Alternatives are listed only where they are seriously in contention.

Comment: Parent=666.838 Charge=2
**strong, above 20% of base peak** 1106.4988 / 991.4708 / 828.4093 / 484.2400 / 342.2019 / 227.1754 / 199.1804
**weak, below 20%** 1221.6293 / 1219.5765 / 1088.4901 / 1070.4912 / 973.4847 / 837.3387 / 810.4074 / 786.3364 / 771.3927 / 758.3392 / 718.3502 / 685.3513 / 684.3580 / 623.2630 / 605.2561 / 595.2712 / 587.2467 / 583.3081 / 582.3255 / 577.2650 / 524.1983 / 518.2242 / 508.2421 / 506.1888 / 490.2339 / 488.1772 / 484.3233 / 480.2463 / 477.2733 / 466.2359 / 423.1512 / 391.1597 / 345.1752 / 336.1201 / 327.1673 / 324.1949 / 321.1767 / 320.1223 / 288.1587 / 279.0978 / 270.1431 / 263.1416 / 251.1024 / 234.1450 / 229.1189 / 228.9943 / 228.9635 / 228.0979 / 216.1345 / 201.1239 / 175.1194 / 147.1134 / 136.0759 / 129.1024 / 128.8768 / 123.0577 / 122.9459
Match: LLDYGSTVYSSK [confident]
Formula: C60H93N13O21
Intensity explained: 83%
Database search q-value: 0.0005
Measured neutral mass: 1331.661 Da
Identified fragments: y1 at 147.1134; y2 at 234.1450; y3 at 321.1767; y4 at 484.2400; y5 at 583.3081; y6 at 684.3580; y7 at 771.3927; y8 at 828.4093; y9 at 991.4708; y10 at 1106.4988; y11 at 1219.5765; b2 at 227.1754; b3 at 342.2019; y1-H2O at 129.1024; y2-H2O at 216.1345; y10-H2O at 1088.4901; b3-H2O at 324.1949; a2 at 199.1804; internal TV at 201.1239; internal LD at 229.1189; internal YS at 251.1024; internal DY at 279.0978; internal DYG at 336.1201; internal GSTV at 345.1752; internal DYGS at 423.1512; imm. Y at 136.0759

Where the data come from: Experimental condition: organism: Metallosphaera javensis and Candidatus Micrarchaeota ARM-1; material: whole cells; treatment: co-culture with symbiont ARM-1. Protease: trypsin. Run on Orbitrap Exploris 480, fragmented with HCD.